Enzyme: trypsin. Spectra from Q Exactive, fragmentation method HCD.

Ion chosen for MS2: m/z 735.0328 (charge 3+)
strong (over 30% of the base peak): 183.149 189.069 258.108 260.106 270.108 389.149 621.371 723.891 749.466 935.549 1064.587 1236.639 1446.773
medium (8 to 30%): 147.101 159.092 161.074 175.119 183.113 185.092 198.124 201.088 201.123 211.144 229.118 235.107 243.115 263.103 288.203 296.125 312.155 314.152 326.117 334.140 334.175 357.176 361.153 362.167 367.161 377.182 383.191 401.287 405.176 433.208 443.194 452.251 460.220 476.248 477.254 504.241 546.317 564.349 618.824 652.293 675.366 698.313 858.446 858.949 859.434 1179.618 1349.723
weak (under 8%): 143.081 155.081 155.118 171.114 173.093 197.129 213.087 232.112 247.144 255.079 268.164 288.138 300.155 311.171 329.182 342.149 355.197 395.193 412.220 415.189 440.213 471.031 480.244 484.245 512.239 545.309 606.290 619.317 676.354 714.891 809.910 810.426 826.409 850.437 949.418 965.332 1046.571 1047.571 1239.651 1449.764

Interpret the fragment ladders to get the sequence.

The precursor at m/z 735.0328 with charge 3+ has a neutral mass of 2202.077 Da.

The y ions, taken from the C-terminus, build up from water plus a proton (19.018):
y1 175.119: +156.101 = R
y2 288.203: +113.084 = L/I
y3 401.287: +113.084 = L/I
y4 564.349: +163.062 = Y
y5 621.371: +57.022 = G
y6 749.466: +128.095 = K
y7 935.549: +186.083 = W
y8 1064.587: +129.038 = E
y9 1179.618: +115.031 = D
y10 1236.639: +57.021 = G
y11 1349.723: +113.084 = L/I
y12 1446.773: +97.050 = P
Gap from the last y ion to MH+: 756.31 = a gap that this step does not resolve

b ions: N-terminus first, starting mass one proton (1.007):
b2 189.069: +188.062 = a gap that may be G + M, or S + T (this step gives no order)
b3 260.106: +71.037 = A
b4 389.149: +129.043 = E

Given the precursor mass, the b ion at 389.149 and the y ion at 1446.773 break bonds that are 368.17 apart: a gap that this step does not resolve

Result: (188.062 Da)AE(368.17 Da)PLGDEWKGYLLR, incomplete where a mass is shown. I and L are not distinguished.

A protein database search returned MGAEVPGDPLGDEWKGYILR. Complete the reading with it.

188.062 Da is MG, whose residues add up to 188.062.
368.17 Da is VPGD, whose residues add up to 368.170.
Peptide mass: 2202.078 Da (calculated).

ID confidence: 99%
Fragment annotation:
PG internal: 155.081
imm. W: 159.092
a2: 161.074
LG internal: 171.114
AE-CO internal: 173.093
y1: 175.119
PL-CO internal: 183.149
DP-CO internal: 185.092
b2: 189.069
VP internal: 197.129
AE internal: 201.088
EV-CO internal: 201.123
PL internal: 211.144
DP internal: 213.087
EV internal: 229.118
a3: 232.112
GAE internal: 258.108
b3: 260.106
PLG internal: 268.164
PGD internal: 270.108
y2: 288.203
AEV internal: 300.155
GYI internal: 334.175
GAEV internal: 357.176
a4: 361.153
PGDP internal: 367.161
EVPG internal: 383.191
b4: 389.149
y3: 401.287
PGDPL internal: 480.244
PLGDE internal: 512.239
y4: 564.349
y10(2+): 618.824
y5: 621.371
y11(2+): 675.366
PLGDEW internal: 698.313
y12-H2O(2+): 714.891
y12(2+): 723.891
y6: 749.466
y14(2+): 809.910
y15(2+): 858.446
y15(2+)+i: 858.949
y7: 935.549
y8-H2O: 1046.571
y8-NH3: 1047.571
y8: 1064.587
y9: 1179.618
y10: 1236.639
y11: 1349.723
y12: 1446.773